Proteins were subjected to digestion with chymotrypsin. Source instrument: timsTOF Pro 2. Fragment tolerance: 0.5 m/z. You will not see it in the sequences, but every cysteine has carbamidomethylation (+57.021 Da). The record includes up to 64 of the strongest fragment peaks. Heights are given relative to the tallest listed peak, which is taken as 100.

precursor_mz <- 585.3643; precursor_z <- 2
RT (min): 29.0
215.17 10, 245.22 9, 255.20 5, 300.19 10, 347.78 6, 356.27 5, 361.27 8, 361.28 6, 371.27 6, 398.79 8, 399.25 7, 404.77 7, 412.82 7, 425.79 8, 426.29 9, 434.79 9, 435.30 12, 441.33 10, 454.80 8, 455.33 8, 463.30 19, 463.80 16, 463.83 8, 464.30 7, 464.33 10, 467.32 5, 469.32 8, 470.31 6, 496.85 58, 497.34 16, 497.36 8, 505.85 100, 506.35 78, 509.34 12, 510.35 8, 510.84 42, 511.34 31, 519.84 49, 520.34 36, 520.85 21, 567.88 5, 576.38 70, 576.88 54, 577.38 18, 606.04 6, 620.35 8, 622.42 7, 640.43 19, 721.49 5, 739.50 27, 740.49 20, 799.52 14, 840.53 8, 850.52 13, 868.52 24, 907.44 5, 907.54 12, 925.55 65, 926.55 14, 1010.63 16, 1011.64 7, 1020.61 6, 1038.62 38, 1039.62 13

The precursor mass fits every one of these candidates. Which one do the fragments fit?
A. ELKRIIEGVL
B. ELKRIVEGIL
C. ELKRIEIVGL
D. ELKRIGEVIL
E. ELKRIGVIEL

B

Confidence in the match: 0.99
Peaks accounted for: 245.22 [y2] | 799.52 [y7] | 371.27 [b3] | 640.43 [b5] | 739.50 [b6] | 868.52 [b7] | 434.79 [b7^2] | 925.55 [b8] | 463.30 [b8^2] | 1038.62 [b9] | 519.84 [b9^2] | 509.34 [b4-H2O] | 622.42 [b5-H2O] | 721.49 [b6-H2O] | 850.52 [b7-H2O] | 907.54 [b8-H2O] | 1020.61 [b9-H2O] | 215.17 [a2] | 840.53 [a7] | 1010.63 [a9] | 576.38 [prec-H2O^2] | 926.55 [b8 M+1] | 1039.62 [b9 M+1]